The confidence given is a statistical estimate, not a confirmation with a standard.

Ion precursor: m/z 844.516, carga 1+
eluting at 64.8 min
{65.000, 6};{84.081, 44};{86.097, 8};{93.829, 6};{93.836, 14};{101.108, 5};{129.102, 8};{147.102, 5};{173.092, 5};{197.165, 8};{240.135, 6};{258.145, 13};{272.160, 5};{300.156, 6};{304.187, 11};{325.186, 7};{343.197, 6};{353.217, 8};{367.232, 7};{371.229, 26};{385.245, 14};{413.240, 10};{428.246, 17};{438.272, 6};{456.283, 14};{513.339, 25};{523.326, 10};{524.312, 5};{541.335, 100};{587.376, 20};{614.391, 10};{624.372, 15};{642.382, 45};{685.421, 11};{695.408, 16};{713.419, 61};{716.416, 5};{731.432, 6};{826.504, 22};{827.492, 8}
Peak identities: 84.081 is imm K-NH3, 86.097 is imm L/I, 101.108 is a1, 173.092 is internal TA, 258.145 is b2, 272.160 is internal GIT, 300.156 is internal ELG, 304.187 is y3, 343.197 is internal GITA, 371.229 is b3, 385.245 is internal LGIT, 413.240 is internal ELGI, 428.246 is b4, 456.283 is y5-H2O, 513.339 is a5, 523.326 is b5-H2O, 524.312 is b5-NH3, 541.335 is b5, 587.376 is y6, 614.391 is a6, 624.372 is b6-H2O, 642.382 is b6, 685.421 is a7, 695.408 is b7-H2O, 713.419 is b7, 716.416 is y7, 826.504 is prec-H2O, 827.492 is prec-NH3
What it could be:
#1 KELGITAL	99%
Elemental formula: C38H69N9O12 | Matched intensity: 86% | Bonds covered: 7 of 7 | From protein: Small ribosomal subunit protein uS11 (RPS14, P62263) | Protein positions: 86-93 | Species: Homo sapiens

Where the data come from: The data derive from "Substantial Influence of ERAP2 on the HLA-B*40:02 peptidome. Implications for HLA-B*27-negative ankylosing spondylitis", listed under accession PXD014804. The sample is from Homo sapiens. The sample: strain: HMy2.C1R transfected with HLA-B*40:02; material: B lymphoblastoid cells; extract: HLA class I-bound peptides (W6/32 immunoaffinity, acid elution). Digestion protocol: none (no protease). Precursors were fragmented using HCD; instrument: Q Exactive.